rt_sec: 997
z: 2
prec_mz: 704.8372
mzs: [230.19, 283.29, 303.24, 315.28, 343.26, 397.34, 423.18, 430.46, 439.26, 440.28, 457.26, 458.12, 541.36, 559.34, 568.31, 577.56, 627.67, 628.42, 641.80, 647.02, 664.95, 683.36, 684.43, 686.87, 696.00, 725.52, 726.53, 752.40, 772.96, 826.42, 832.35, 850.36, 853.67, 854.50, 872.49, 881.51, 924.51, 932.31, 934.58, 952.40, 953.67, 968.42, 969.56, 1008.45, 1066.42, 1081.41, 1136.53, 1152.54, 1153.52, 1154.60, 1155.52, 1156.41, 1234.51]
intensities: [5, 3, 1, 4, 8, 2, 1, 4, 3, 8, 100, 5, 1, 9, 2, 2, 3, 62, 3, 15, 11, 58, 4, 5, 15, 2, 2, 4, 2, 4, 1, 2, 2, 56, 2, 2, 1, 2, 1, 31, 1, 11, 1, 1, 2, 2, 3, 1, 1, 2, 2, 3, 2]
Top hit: [+229.1629]-ISES[+79.9663]PEPGQR
Certainty: very high, 99%
Molecular formula: C53[13C]4H95N15[15N]O23P
Monoisotopic mass: 1407.6598 Da
Precursor error: +0.0 ppm
Explained intensity: 83%
Cleavages seen: 5 of 9
Residues the ladder does not order: P5-E6, P7-R10
Fragment ions: {"457.26": "y4", "683.36": "y6", "850.36": "y7", "343.26": "b1", "430.46": "b2", "559.34": "b3", "726.53": "b4", "952.40": "b6", "439.26": "y4-H2O", "440.28": "y4-NH3", "568.31": "y5-H2O", "752.40": "y7-H3PO4", "832.35": "y7-H2O", "881.51": "y8-H3PO4", "968.42": "y9-H3PO4", "541.36": "b3-H2O", "628.42": "b4-H3PO4", "725.52": "b5-H3PO4", "854.50": "b6-H3PO4", "1008.45": "b8-H3PO4", "1136.53": "b9-H3PO4", "315.28": "a1", "696.00": "precursor-H2O++", "458.12": "y4 13C", "684.43": "y6 13C", "969.56": "y9-H3PO4 13C"}

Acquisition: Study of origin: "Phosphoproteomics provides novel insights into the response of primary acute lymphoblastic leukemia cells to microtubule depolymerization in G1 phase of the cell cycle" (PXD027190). The specimen is from Homo sapiens. Experimental condition: strain: ALL-5 primary acute lymphoblastic leukemia cells; material: cells (G1 phase, elutriated); health: acute lymphoblastic leukemia; medium: Iscove's Modified Dulbecco's Medium with supplements; extract: phosphopeptide enriched (TiO2 and Fe-NTA). Protease: trypsin. The measurements were made on Orbitrap Fusion Lumos. Fragment masses are of low resolution, good to about 0.5 m/z.